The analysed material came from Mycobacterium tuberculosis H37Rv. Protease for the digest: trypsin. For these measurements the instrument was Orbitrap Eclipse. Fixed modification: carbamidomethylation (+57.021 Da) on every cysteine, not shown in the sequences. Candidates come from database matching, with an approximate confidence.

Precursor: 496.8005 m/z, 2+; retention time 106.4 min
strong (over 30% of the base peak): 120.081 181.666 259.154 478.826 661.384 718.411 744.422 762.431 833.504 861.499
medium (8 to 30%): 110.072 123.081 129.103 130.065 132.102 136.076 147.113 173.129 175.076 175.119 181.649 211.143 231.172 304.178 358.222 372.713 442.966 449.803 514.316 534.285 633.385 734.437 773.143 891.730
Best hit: FRPLFTVL
ID confidence: 99%
PTMs: none
Elemental formula: C50H77N11O10
Calculated mass: 991.5855 Da
Mass error: +1.0 ppm
Share of listed intensity explained: 58%
Cleavages seen: 5 of 7
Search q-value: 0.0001
Observed mass: 991.586 Da
Explained peaks:
  120.081 F immonium
  132.102 y1
  211.143 internal-PL
  231.172 y2
  304.178 b2
  372.713 b6-H2O²⁺
  514.316 b4
  633.385 a5
  661.384 b5
  734.437 a6
  744.422 b6-H2O
  762.431 b6
  833.504 a7
  861.499 b7